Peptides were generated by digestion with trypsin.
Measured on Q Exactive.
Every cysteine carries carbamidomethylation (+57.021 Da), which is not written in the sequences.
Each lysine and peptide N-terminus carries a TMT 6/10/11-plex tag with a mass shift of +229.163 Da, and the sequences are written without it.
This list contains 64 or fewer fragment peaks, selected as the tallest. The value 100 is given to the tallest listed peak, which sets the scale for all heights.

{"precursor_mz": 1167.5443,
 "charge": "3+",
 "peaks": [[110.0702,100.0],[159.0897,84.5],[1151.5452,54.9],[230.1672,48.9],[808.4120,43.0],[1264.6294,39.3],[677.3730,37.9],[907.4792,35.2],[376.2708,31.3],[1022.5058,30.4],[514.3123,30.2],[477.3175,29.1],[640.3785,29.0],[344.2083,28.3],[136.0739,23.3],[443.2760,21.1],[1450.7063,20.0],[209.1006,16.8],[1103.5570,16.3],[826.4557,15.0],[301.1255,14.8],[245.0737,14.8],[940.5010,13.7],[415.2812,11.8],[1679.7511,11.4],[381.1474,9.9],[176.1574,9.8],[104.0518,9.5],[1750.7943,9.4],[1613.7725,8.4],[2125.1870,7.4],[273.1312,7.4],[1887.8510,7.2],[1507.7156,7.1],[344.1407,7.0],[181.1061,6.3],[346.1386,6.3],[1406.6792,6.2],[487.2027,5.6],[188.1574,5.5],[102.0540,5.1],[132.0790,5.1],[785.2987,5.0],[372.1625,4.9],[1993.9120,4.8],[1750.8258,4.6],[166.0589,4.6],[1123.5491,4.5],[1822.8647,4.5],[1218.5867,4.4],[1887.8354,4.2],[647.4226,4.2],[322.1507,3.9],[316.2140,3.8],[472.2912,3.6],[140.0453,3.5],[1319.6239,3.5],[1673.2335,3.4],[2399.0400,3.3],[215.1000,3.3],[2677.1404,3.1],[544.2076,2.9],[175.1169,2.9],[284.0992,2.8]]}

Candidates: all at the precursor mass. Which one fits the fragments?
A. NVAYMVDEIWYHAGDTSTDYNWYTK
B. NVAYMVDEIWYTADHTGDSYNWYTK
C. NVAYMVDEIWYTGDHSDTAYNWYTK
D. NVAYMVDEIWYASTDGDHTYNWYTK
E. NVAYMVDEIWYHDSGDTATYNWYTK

A

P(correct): 99%
Peak labels:
- y1, 376.2708
- y2, 477.3175
- y3, 640.3785
- y4, 826.4557
- y5, 940.5010
- y6, 1103.5570
- y7, 1218.5867
- y8, 1319.6239
- y10, 1507.7156
- y12, 1679.7511
- y13, 1750.7943
- y14, 1887.8510
- b1, 344.2083
- b2, 443.2760
- b3, 514.3123
- b4, 677.3730
- b5, 808.4120
- b6, 907.4792
- b7, 1022.5058
- b8, 1151.5452
- b9, 1264.6294
- b10, 1450.7063
- b11, 1613.7725
- b12, 1750.8258
- b15, 1993.9120
- a1, 316.2140
- a2, 415.2812
- a8, 1123.5491
- internal HA-CO, 181.1061
- internal HA, 209.1006
- internal VD, 215.1000
- internal DE, 245.0737
- internal YH-CO, 273.1312
- internal YH, 301.1255
- internal VDE, 344.1407
- internal MVD, 346.1386
- internal YHA, 372.1625
- internal HAGD, 381.1474
- internal WYH, 487.2027
- imm E, 102.0540
- imm M, 104.0518
- imm H, 110.0702
- imm Y, 136.0739
- imm W, 159.0897
- intact tag, 230.1672